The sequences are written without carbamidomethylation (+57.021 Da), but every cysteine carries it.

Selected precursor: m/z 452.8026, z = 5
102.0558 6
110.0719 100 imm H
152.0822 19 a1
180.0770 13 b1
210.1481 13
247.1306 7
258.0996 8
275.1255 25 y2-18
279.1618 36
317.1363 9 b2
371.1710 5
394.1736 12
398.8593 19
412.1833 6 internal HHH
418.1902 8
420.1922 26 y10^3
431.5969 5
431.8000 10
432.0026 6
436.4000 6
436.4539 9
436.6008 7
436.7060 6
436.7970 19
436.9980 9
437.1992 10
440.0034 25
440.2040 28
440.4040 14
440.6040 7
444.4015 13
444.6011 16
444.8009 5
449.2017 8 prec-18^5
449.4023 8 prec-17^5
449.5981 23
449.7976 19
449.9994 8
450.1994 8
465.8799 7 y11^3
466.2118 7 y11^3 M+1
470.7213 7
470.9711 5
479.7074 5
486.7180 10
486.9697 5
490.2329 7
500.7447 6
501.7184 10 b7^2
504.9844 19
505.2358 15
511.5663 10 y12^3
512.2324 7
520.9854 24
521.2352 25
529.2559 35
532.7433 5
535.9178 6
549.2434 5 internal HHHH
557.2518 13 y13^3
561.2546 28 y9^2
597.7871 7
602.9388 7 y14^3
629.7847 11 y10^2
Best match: [Acetyl]-HHHHHHHHHHRHSSSHH
Estimated confidence: 0.90
Formula: C95H122N46O22 | Error: -3.3 ppm | Matched intensity: 36% | Backbone bonds with an ion: 8 of 16 | Source protein: Protein FAM76B (FAM76B, Q5HYJ3) | Organism: Homo sapiens | Precursor neutral mass: 2258.977 Da | Residues the ladder does not order: H9-H17

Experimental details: Sample origin: Homo sapiens. Fragmentation was carried out by HCD.